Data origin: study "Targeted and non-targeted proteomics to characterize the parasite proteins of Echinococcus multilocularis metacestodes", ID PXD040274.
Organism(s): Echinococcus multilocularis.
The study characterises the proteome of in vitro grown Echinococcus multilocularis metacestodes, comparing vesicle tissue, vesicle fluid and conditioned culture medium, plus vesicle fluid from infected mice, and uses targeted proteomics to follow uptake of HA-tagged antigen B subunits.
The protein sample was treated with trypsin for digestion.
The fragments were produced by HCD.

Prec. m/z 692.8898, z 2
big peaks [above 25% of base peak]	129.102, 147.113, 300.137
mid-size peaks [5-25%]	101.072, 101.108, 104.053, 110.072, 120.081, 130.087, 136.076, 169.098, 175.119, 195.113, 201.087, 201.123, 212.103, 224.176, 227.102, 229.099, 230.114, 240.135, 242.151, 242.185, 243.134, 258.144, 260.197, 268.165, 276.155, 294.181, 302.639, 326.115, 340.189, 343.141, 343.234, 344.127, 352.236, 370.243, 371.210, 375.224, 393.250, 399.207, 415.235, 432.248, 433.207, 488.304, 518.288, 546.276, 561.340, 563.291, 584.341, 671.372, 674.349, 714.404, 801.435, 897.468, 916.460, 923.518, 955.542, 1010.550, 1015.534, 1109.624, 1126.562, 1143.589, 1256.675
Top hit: KLQVDSPELVEK, probability 99%
Molecular formula: C61H105N15O21; Calculated monoisotopic mass: 1383.7609 Da; Error: +3.0 ppm; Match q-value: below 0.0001; Stretches of unproven order: P7-E8
Fragment assignments:
| m/z | ion |
|---|---|
| 147.113 | y1 |
| 276.155 | y2 |
| 375.224 | y3 |
| 488.304 | y4 |
| 714.404 | y6 |
| 801.435 | y7 |
| 916.460 | y8 |
| 1015.534 | y9 |
| 1143.589 | y10 |
| 1256.675 | y11 |
| 242.185 | b2 |
| 370.243 | b3 |
| 584.341 | b5 |
| 671.372 | b6 |
| 897.468 | b8 |
| 1010.550 | b9 |
| 1109.624 | b10 |
| 129.102 | y1-H2O |
| 130.087 | y1-NH3 |
| 258.144 | y2-H2O |
| 1126.562 | y10-NH3 |
| 563.291 | y10-H2O(2+) |
| 224.176 | b2-H2O |
| 352.236 | b3-H2O |
| 101.108 | a1 |
| 340.189 | internal PEL |
| 101.072 | immonium Q |